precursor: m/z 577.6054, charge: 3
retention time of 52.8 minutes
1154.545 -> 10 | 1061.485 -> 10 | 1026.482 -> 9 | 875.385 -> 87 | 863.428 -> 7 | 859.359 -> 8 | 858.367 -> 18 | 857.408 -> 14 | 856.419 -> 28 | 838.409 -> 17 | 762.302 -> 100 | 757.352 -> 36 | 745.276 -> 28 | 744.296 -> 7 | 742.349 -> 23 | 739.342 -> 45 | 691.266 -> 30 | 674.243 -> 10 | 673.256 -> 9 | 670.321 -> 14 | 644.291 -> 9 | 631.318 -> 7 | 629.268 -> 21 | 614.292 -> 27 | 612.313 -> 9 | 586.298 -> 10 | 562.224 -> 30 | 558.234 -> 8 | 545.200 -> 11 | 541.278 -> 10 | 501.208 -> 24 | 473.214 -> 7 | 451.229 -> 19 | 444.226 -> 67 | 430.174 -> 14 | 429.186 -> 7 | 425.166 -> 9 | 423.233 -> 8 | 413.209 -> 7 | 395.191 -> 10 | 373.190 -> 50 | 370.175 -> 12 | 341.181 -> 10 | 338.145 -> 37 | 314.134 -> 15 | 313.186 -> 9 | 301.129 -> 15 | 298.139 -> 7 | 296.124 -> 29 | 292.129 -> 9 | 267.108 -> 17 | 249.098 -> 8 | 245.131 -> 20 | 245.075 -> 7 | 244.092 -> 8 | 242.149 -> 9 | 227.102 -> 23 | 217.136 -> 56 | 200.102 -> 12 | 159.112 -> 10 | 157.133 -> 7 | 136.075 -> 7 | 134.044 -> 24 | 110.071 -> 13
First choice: MLQAPESVLAEHYQD
Reliability: 99%
Mods: none; Theoretical neutral mass: 1729.7981 Da; Precursor mass error: -2.2 ppm; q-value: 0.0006; Organism: Homo sapiens; Precursor neutral mass: 1729.794 Da; Cleavage: one end was not made by the enzyme; Order not fixed by the main ion series: M1-L2, Y13-Q14
Fragment matches: 134.044 (y1); 425.166 (y3); 562.224 (y4); 691.266 (y5); 762.302 (y6); 875.385 (y7); 1061.485 (y9); 644.291 (y11^2); 245.131 (b2); 373.190 (b3); 444.226 (b4); 541.278 (b5); 670.321 (b6); 757.352 (b7); 856.419 (b8); 244.092 (y2-H2O); 245.075 (y2-NH3); 545.200 (y4-NH3); 673.256 (y5-H2O); 674.243 (y5-NH3); 744.296 (y6-H2O); 745.276 (y6-NH3); 858.367 (y7-NH3); 739.342 (b7-H2O); 838.409 (b8-H2O); 217.136 (a2); 200.102 (internal QA); 227.102 (internal PE); 242.149 (internal LQ); 249.098 (internal EH-H2O); 267.108 (internal EH); 292.129 (internal YQ); 296.124 (internal PES-H2O); 298.139 (internal APE); 301.129 (internal HY); 313.186 (internal LQA); 314.134 (internal PES); 338.145 (internal AEH); 429.186 (internal HYQ); 430.174 (internal EHY); 451.229 (internal LAEH); 501.208 (internal AEHY); 110.071 (immonium H); 136.075 (immonium Y)

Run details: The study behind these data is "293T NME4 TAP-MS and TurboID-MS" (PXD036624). This sample is of Homo sapiens origin. The sample: strain: HEK293T; material: cells; treatment: bait: NME4. Proteins were cut into peptides with trypsin. Measured on Q Exactive HF (HCD).